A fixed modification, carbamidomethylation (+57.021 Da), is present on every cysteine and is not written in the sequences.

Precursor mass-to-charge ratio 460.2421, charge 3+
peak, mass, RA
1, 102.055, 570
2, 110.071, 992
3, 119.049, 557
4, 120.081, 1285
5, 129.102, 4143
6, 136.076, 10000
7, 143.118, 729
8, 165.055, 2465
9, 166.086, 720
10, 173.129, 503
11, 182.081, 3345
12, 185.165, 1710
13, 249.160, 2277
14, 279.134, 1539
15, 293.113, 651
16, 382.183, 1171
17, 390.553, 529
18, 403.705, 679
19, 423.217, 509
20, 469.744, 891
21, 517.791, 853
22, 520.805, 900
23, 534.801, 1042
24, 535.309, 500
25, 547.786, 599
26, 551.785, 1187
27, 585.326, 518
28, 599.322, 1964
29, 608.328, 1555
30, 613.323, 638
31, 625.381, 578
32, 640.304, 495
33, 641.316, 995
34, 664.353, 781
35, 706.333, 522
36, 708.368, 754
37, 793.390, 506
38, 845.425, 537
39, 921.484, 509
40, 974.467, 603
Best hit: YLKEHGRALEY
Certainty: 99%
Mods: none
Formula: C63H95N17O18
Calculated mass: 1377.7041 Da
Explained intensity: 52%
From protein: G-protein-signaling modulator 1 (GPSM1, Q86YR5)
Location: 78-88
Taxon: Homo sapiens
Residues the ladder does not order: G6-L9
Fragment ions: 102.055 immonium E, 110.071 immonium H, 136.076 immonium Y, 182.081 y1, 249.160 a2, 293.113 y2-H2O, 423.217 y7++, 469.744 b8-NH3++, 534.801 b9++, 551.785 y9++, 599.322 b10++, 608.328 y10++, 708.368 y6, 845.425 y7, 974.467 y8

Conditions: The sample comes from Homo sapiens. Sample conditions: material: prefrontal cortex, sarkosyl-insoluble filament extract; clinical group: FTLD-TDP type C; extract: sarkosyl-insoluble, chymotrypsin digest; fraction: 2. Enzyme used for proteolysis: chymotrypsin. Fragmentation by HCD; spectra measured on Q Exactive Plus.